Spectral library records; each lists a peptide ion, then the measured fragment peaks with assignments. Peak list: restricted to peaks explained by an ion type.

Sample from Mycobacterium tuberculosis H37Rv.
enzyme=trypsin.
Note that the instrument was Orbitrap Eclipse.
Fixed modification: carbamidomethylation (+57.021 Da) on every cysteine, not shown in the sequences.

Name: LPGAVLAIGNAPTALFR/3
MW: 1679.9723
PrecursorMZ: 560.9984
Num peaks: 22
120.081 21 immonium F
143.117 8 int AV-CO
158.092 7 y1-NH3
171.113 11 int AV
172.071 9 int GN
175.119 20 y1
183.150 7 a2
211.145 8 b2
226.120 12 int PGA
285.159 7 int IGN
322.190 7 y2
325.189 16 int PGAV
352.710 38 y6++
438.273 11 b5
506.312 27 y4
509.308 20 int PGAVLA
551.359 12 b6
607.358 32 y5
622.393 33 b7
704.411 100 y6
735.474 9 b8
906.533 34 b10
Confidence: confident

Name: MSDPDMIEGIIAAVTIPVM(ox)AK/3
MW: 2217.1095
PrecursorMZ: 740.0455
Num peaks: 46
185.128 5 int IA
191.084 4 a2
197.128 5 int PV
213.086 5 int DP
219.079 4 b2
254.149 5 int AVT-H2O
256.165 3 int IAA
272.160 3 int AVT
281.156 3 y5++
300.155 3 int IEG
301.187 6 y3-CH4SO
316.096 4 b3-H2O
328.113 3 int DPD
334.106 7 b3
344.126 6 int PDM
344.164 11 int PVM(ox)
365.185 13 y3
415.201 7 int PVM(ox)A
457.213 5 int PDMI
464.256 3 y4
497.308 43 y5-CH4SO
546.192 3 b5
561.307 100 y5
586.255 6 int PDMIE
610.392 7 y6-CH4SO
643.276 6 int PDMIEG
674.391 21 y6
677.228 9 b6
711.441 15 y7-CH4SO
775.439 37 y7
790.312 12 b7
810.510 7 y8-CH4SO
874.508 16 y8
881.548 7 y9-CH4SO
919.354 4 b8
945.544 14 y9
952.582 6 y10-CH4SO
976.375 32 b9
1016.582 12 y10
1061.465 2 a10
1071.459 8 b10-H2O
1089.460 38 b10
1129.662 3 y11
1202.542 5 b11
1273.583 3 b12
1344.621 3 b13
Confidence: confident

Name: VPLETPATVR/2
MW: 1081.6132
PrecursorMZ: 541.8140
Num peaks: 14
169.133 18 a2
175.119 17 y1
197.128 24 b2
272.170 10 y5++
340.188 20 int PLE
439.256 6 b4
441.235 11 int PLET
483.276 13 y9-H2O++
492.280 74 y9++
644.373 48 y6
755.402 7 y7-H2O
773.416 100 y7
886.500 81 y8
983.551 17 y9
Confidence: confident

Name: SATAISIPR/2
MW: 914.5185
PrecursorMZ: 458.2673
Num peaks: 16
131.081 31 a2
158.092 9 y1-NH3
159.076 16 b2
175.119 65 y1
228.134 6 y4-NH3++
242.113 24 b3-H2O
255.145 25 y2-NH3
260.124 16 b3
272.172 35 y2
313.151 23 b4-H2O
370.226 8 y7-H2O++
385.257 10 y3
472.288 100 y4
585.372 92 y5
656.410 55 y6
757.457 35 y7
Confidence: confident